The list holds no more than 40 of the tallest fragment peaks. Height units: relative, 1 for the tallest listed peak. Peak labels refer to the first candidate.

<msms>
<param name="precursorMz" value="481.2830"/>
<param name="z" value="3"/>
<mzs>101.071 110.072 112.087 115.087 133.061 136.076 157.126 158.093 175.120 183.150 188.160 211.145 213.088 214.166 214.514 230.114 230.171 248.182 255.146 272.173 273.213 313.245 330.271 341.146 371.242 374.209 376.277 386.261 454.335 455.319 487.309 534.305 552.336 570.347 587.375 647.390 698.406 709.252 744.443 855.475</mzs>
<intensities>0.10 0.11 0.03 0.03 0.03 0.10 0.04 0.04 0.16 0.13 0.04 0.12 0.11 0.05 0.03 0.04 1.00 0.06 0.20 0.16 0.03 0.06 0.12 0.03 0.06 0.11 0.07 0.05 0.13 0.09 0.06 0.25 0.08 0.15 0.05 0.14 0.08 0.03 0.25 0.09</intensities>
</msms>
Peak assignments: 175.120 y1 +R; 272.173 y2 +P; 371.242 y3 +V; 534.305 y4 +Y; 647.390 y5 +L; 744.443 y6 +P; 455.319 b2 +K[TMT6plex]P; 570.347 b3 +D; 698.406 b4 +Q; 158.093 y1-NH3; 255.146 y2-NH3; 855.475 y7-NH3; 552.336 b3-H2O; 330.271 a1; 183.150 internal PL-CO; 211.145 internal PL; 213.088 internal PD; 341.146 internal PDQ; 374.209 internal PLY; 101.071 imm(Q); 112.087 imm(R-NH3); 136.076 imm(Y); 230.171 cleaved tag
Peptide matches: {"K[TMT6plex]PDQPLYVPR": 0.90, "[TMT6plex]-KPDQPLYVPR": 0.10}
Modified residues: a TMT 6/10/11-plex tag on K1; Formula: C64[13C]4H109N16[15N]O17; Monoisotopic mass: 1440.8292 Da; Share of listed intensity explained: 80%; Bond coverage: 8 of 9; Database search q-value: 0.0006; Protein match: R3H and coiled-coil domain-containing protein 1 (R3HCC1, Q9Y3T6); Position in protein: 132-141; Neutral mass: 1440.827 Da

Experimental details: The sample analysed here came from Homo sapiens. Experimental condition: strain: iPSC line with NKX2-1 GFP and SFTPC tdTomato reporters; material: iPSC-derived alveolar epithelial type 2 cells; genotype: doxycycline-inducible KRAS G12D in AAVS1; extract: whole proteome; tmt mix: doxycycline vs vehicle. Proteolytic enzyme: trypsin. Measurements were performed with Q Exactive HF-X as the instrument. The peak lists were processed by MaxQuant, which moves fragments of known charge to their 1+ m/z.